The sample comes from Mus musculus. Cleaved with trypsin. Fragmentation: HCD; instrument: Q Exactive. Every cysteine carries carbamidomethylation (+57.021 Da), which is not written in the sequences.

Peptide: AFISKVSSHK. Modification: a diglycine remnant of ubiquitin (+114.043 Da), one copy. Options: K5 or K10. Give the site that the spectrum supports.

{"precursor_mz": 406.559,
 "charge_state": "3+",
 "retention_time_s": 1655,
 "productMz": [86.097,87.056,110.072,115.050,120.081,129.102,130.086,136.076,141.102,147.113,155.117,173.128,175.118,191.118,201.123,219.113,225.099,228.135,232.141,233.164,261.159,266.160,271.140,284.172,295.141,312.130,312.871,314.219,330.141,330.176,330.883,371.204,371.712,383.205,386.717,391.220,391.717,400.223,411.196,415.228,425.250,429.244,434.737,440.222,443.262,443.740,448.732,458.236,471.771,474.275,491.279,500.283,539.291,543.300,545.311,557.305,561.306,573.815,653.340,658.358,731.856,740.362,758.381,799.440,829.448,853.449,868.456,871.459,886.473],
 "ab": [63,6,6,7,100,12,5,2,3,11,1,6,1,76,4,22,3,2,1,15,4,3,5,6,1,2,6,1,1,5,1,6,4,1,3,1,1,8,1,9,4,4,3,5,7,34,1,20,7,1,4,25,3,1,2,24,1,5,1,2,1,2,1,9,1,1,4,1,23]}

Supporting ion data: y1 at 147.113, y4 at 458.236 and y5 at 557.305. Fit: K5, not K10. K5 bears the modification, and the peptide is AFISK(gg)VSSHK.

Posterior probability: 99%
Peak identities: 86.10 -> imm(L/I); 110.07 -> imm(H); 120.08 -> imm(F); 129.10 -> y1-H2O; 130.09 -> y1-NH3; 147.11 -> y1; 173.13 -> int IS-CO; 191.12 -> a2; 201.12 -> int IS; 219.11 -> b2; 225.10 -> int SH; 233.16 -> int FI-CO; 261.16 -> int FI; 266.16 -> y2-H2O; 284.17 -> y2; 312.13 -> int SSH; 330.18 -> int SK(gg); 371.20 -> y3; 371.71 -> b6-H2O^2; 391.22 -> y6-H2O^2; 400.22 -> y6^2; 411.20 -> int VSSH; 415.23 -> b7-H2O^2; 425.25 -> int ISK(gg)-H2O; 429.24 -> int SK(gg)V; 434.74 -> y7-H2O^2; 440.22 -> y4-H2O; 443.26 -> int ISK(gg); 443.74 -> y7^2; 458.24 -> y4; 491.28 -> y8-H2O^2; 500.28 -> y8^2; 539.29 -> y5-H2O; 557.31 -> y5; 573.82 -> y9^2; 799.44 -> y6; 868.46 -> y7-H2O; 886.47 -> y7